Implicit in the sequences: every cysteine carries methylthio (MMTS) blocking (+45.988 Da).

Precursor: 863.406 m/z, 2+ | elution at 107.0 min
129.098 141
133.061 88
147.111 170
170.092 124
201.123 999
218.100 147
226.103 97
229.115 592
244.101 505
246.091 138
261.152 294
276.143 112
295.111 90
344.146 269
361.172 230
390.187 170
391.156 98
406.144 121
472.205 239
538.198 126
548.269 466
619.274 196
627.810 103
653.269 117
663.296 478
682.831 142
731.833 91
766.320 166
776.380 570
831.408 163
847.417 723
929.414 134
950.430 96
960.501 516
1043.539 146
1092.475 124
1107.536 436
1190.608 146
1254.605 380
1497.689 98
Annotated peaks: y1 = 147.11; a2 = 201.12; b2 = 229.12; int(FM[Oxidation]) = 295.11; b3 = 344.15; b4 = 472.21; int(DQFM[Oxidation]) = 538.20; y5 = 548.27; b5 = 619.27; y11++ = 627.81; y6 = 663.30; y12-H2O++ = 682.83; y7 = 776.38; prec-CH4SO++ = 831.41; y8 = 847.42; b8 = 950.43; y9 = 960.50; y10-CH4SO = 1043.54; y10 = 1107.54; y11-CH4SO = 1190.61; y11 = 1254.61; y13 = 1497.69
Sequence: DIDQFM[Oxidation]LALDGTENK, high, 99%
Modified residues: oxidation on M6; Calculated mass: 1724.7927 Da; Explained intensity: 71%; Bonds covered: 10 of 14; Order not fixed by the main ion series: D1-I2, G11-N14

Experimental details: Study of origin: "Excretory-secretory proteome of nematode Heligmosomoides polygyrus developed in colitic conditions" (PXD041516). The specimen is from Heligmosomoides polygyrus bakeri. Sample conditions: material: excretory-secretory products; time: L4 stage (6 days post infection). The digest was prepared with trypsin. Acquired on LTQ Orbitrap Elite.